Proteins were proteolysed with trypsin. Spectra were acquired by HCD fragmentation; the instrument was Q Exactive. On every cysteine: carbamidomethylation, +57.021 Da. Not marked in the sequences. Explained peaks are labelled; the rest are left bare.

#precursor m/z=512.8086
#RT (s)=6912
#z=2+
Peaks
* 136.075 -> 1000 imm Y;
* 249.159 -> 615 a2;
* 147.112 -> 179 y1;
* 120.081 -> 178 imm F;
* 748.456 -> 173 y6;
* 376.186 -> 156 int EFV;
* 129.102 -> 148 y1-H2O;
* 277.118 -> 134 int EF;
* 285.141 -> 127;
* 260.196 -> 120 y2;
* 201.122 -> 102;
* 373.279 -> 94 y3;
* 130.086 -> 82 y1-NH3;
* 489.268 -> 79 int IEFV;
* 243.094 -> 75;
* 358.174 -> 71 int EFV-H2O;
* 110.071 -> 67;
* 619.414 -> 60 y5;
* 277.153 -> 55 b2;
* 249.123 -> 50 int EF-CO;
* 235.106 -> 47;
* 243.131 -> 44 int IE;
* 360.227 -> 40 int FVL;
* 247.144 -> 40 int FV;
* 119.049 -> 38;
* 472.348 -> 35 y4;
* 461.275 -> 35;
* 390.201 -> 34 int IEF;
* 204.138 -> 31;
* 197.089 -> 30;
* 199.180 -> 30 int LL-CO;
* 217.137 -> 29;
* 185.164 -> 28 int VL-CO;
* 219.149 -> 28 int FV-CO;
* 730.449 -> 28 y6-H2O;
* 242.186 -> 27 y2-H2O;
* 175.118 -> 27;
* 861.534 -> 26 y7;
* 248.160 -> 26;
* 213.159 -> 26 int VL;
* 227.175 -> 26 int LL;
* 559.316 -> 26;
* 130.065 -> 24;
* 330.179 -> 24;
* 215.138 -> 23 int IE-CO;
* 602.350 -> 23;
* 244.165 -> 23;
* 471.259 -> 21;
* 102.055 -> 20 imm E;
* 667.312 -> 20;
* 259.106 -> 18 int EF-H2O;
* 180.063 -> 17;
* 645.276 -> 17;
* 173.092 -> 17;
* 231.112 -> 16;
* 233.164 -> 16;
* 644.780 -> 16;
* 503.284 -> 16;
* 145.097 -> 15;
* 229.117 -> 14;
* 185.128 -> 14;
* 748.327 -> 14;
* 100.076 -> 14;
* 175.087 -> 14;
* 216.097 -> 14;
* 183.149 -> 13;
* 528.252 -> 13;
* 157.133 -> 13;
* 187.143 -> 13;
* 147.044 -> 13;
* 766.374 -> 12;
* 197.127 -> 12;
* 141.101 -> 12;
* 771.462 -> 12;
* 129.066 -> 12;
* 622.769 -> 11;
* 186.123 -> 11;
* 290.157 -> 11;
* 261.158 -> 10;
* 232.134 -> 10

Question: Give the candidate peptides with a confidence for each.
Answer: YIEFVLLK
Estimated probability: 0.99

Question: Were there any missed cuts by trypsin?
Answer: No, none.

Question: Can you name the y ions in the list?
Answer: y1, y2, y3, y4, y5, y6 and y7.

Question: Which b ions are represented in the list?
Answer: b2.